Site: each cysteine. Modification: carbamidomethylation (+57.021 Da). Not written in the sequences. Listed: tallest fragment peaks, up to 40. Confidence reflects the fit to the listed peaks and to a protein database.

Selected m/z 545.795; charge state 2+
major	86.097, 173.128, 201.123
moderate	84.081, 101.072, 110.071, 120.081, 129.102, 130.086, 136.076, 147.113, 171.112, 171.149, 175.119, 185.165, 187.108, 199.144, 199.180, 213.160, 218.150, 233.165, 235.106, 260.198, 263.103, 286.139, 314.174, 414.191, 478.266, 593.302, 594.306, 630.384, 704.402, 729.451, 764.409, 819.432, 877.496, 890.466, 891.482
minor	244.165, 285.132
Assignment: TVADMLELAK, 99%
Mods: none | Elemental formula: C47H83N11O16S | Intensity explained: 55% | Backbone bonds with an ion: 5 of 9 | Protein match: 26S proteasome non-ATPase regulatory subunit 14 (PSYICH_LOCUS10305, A0A9P0CV26) | Residues: 245-254 | Species: Psylliodes chrysocephalus | Stretches of unproven order: T1-V2, M5-L8
Fragment ions: 84.081 immonium K-17, 86.097 immonium L/I, 129.102 y1-18, 130.086 y1-17, 147.113 y1, 171.112 int(VA), 173.128 a2, 201.123 b2, 218.150 y2, 244.165 a3, 286.139 int(VAD), 314.174 int(ELA), 704.402 y6, 819.432 y7, 890.466 y8

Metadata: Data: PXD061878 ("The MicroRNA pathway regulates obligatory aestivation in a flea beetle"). Species sampled: Psylliodes chrysocephalus. The sample: material: whole body, adult females (pool of 4). The proteins underwent trypsin digestion. Recorded with HCD fragmentation (instrument: Q Exactive).